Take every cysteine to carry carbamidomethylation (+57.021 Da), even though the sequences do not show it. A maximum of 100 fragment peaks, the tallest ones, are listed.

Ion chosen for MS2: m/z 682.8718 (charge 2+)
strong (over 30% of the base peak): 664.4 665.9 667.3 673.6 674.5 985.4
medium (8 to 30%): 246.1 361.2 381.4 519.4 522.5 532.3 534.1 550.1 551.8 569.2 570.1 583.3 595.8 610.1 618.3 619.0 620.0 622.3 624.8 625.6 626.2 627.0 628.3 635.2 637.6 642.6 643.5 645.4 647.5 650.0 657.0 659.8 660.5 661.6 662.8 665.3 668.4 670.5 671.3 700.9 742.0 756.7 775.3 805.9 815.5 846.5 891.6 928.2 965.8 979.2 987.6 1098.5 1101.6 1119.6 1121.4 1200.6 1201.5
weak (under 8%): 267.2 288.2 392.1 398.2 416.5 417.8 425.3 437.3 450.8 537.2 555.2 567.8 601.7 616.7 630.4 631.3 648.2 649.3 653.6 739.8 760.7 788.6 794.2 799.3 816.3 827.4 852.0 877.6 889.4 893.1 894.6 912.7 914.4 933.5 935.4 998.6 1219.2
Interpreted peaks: 246.1 is y2 | 361.2 is y3 | 815.5 is y7 | 928.2 is y8 | 985.4 is y9 | 1098.5 is y10 | 618.3 is y11++ | 267.2 is b2 | 437.3 is b4 | 889.4 is b8 | 1119.6 is b10 | 532.3 is b5-H2O | 1200.6 is b11-H2O | 550.1 is b5 or y10++ | 673.6 is p-H2O++ | 816.3 is y7 M+1
Call: EHLGLPNKDDVK
Confidence: very high
Next best: none close
Theoretical neutral mass: 1363.7096 Da; Explained intensity: 23%; Bonds covered: 8 of 11; Precursor neutral mass: 1363.729 Da; Stretches of unproven order: P6-K8, V11-K12

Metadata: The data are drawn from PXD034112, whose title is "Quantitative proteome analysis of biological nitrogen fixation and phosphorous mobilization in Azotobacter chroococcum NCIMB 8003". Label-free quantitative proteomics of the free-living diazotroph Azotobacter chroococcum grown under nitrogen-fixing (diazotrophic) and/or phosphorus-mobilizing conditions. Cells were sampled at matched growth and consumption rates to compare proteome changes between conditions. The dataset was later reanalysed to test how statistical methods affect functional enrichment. Sample details: organism: Azotobacter chroococcum; strain: NCIMB 8003; material: cells. For digestion, trypsin was used. Note that the data were acquired on Orbitrap Fusion with CID fragmentation. Expect fragment mass errors of up to 0.5 m/z.